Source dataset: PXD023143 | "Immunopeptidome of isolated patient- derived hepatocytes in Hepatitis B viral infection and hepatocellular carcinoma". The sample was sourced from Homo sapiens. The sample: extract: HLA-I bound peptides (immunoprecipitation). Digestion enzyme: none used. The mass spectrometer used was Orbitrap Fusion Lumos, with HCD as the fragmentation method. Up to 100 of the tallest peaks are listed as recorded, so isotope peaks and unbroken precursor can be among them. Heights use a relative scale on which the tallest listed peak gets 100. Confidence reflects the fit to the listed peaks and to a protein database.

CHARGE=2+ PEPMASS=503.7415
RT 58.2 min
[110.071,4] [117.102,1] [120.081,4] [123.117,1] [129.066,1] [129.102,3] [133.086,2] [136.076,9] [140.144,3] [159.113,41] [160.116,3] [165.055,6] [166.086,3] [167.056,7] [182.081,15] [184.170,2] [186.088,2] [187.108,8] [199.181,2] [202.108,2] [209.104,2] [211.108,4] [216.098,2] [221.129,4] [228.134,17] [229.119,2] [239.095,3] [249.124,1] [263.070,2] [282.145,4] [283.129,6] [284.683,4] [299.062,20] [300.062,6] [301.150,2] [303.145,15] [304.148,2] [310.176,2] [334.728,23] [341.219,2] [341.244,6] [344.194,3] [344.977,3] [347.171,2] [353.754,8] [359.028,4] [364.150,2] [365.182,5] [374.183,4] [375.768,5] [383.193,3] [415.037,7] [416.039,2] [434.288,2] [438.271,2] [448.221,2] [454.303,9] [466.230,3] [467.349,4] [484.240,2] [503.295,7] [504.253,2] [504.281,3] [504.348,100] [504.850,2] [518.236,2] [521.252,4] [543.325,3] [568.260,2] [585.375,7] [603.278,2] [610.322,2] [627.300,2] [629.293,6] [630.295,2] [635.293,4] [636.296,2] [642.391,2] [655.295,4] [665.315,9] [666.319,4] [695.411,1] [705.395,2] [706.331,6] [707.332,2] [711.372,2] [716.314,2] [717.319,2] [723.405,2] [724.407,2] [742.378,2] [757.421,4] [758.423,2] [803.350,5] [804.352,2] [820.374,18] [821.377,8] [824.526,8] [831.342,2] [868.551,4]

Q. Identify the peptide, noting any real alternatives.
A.
  SVNANFAHF (confidence 99%)

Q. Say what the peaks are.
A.
- 166.086: y1 +F
- 303.145: y2 +H
- 374.183: y3 +A
- 521.252: y4 +F
- 635.293: y5 +N
- 706.331: y6 +A
- 820.374: y7 +N
- 187.108: b2 +SV
- 301.150: b3 +N
- 803.350: y7-NH3
- 159.113: a2
- 110.071: imm(H)
- 120.081: imm(F)
- 160.116: a2 M+1
- 304.148: y2 M+1
- 636.296: y5 M+1
- 707.332: y6 M+1
- 804.352: y7-NH3 M+1
- 821.377: y7 M+1

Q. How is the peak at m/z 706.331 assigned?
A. The peak at m/z 706.331 belongs to y6, i.e. the last 6 residues (ANFAHF), charge 1+.

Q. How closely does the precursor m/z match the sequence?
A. Computed m/z 503.7407, giving +1.6 ppm error.

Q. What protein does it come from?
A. Arf-GAP domain and FG repeat-containing protein 1 (AGFG1, P52594), residues 277 to 285.